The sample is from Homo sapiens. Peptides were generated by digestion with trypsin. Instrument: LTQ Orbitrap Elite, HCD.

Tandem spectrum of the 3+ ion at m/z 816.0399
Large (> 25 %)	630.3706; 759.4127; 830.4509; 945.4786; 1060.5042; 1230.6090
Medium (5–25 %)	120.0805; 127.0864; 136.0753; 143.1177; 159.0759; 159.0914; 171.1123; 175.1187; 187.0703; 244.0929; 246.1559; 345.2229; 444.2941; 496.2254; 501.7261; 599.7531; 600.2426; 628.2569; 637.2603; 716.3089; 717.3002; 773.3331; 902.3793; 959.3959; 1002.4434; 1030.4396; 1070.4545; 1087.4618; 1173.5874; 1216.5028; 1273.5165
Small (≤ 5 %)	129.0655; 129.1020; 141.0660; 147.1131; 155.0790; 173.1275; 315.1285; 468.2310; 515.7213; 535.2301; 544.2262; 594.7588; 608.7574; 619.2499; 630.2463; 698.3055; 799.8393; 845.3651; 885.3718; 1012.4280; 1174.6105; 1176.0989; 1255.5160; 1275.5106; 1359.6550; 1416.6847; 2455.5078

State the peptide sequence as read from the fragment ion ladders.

For the precursor at m/z 816.0399 in charge state 3+, the neutral mass is 2445.098 Da.

Here is the y series, read from the C-terminus and starting from water plus a proton (19.018):
y1 175.1187: +156.1009 = R
y2 246.1559: +71.0372 = A
y3 345.2229: +99.0670 = V
y4 444.2941: +99.0712 = V
y5 630.3706: +186.0765 = W
y6 759.4127: +129.0421 = E
y7 830.4509: +71.0382 = A
y8 945.4786: +115.0277 = D
y9 1060.5042: +115.0256 = D
y10 1173.5874: +113.0832 = L/I
y11 1230.6090: +57.0216 = G
y12 1359.6550: +129.0460 = E
y13 1416.6847: +57.0297 = G
Last y -> MH+ (whole peptide): 1029.42 = a gap of unknown composition

b ladder (N-terminus first), start = proton (1.007):
b2 155.0790: +154.0717 = maybe G + P; order not shown
b(n) 496.2254: +341.1464 = a gap of unknown composition
b(n) 716.3089: +220.0835 = maybe G + Y; order not shown
b(n) 773.3331: +57.0242 = G
b(n) 902.3793: +129.0462 = E
b(n) 959.3959: +57.0166 = G
b(n) 1030.4396: +71.0437 = A
b(n) 1087.4618: +57.0222 = G
b(n) 1216.5028: +129.0410 = E
b(n) 1273.5165: +57.0137 = G

What the steps support is [154.0717][341.1464][220.0835]GEGAGEGLDDAEWVVAR; they leave the rest open. I and L are not distinguished.

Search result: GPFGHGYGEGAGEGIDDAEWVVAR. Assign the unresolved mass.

The gap of 154.0717 is GP, calculated 154.074.
The gap of 341.1464 is FGH, calculated 341.149.
The gap of 220.0835 is GY, calculated 220.085.
The peptide's calculated mass is 2445.099 Da.

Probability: 99%
Peak annotations: 120.0805 -> immonium F; 127.0864 -> a2; 129.0655 -> int. GA; 136.0753 -> immonium Y; 143.1177 -> int. GI-CO; 155.0790 -> b2; 159.0759 -> int. GE-CO; 159.0914 -> immonium W; 171.1123 -> int. GI; 175.1187 -> y1; 187.0703 -> int. GE; 244.0929 -> int. GEG; 246.1559 -> y2; 315.1285 -> int. GEGA; 345.2229 -> y3; 444.2941 -> y4; 468.2310 -> a5; 496.2254 -> b5; 515.7213 -> b11^2+; 535.2301 -> b12-H2O^2+; 544.2262 -> b12^2+; 599.7531 -> b13-H2O^2+; 608.7574 -> b13^2+; 628.2569 -> b14-H2O^2+; 630.3706 -> y5; 637.2603 -> b14^2+; 698.3055 -> b7-H2O; 716.3089 -> b7; 759.4127 -> y6; 773.3331 -> b8; 799.8393 -> b17-H2O^2+; 830.4509 -> y7; 902.3793 -> b9; 945.4786 -> y8; 959.3959 -> b10; 1002.4434 -> a11; 1012.4280 -> b11-H2O; 1030.4396 -> b11; 1060.5042 -> y9; 1087.4618 -> b12; 1173.5874 -> y10; 1216.5028 -> b13; 1230.6090 -> y11; 1255.5160 -> b14-H2O; 1273.5165 -> b14; 1359.6550 -> y12; 1416.6847 -> y13